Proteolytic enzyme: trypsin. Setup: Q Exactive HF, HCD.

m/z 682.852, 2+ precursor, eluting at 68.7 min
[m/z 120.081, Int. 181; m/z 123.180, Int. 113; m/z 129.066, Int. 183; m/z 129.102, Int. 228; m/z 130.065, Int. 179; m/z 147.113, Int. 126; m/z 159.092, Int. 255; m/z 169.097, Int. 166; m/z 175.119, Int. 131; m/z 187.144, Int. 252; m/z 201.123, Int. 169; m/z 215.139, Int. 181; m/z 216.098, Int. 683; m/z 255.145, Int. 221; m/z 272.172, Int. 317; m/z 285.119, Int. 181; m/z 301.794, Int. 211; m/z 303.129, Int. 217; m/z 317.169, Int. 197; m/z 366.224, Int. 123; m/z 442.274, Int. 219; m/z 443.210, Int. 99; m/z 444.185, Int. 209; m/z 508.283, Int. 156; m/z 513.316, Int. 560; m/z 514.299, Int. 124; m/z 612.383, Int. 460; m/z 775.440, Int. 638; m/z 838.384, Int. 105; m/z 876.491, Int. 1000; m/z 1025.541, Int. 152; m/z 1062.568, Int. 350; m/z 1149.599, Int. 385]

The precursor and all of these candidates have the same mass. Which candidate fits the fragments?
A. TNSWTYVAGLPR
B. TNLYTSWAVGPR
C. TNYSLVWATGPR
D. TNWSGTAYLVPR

Candidate A. b and y ions matched to peaks: 11 for A, 4 for B, 4 for C and 5 for D.

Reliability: confident
Labelled peaks:
m/z 129.066: int(AG)
m/z 159.092: W immonium
m/z 175.119: y(1)
m/z 216.098: b(2)
m/z 255.145: y(2)-NH3
m/z 272.172: y(2)
m/z 285.119: b(3)-H2O
m/z 303.129: b(3)
m/z 442.274: y(4)
m/z 513.316: y(5)
m/z 612.383: y(6)
m/z 775.440: y(7)
m/z 876.491: y(8)
m/z 1062.568: y(9)
m/z 1149.599: y(10)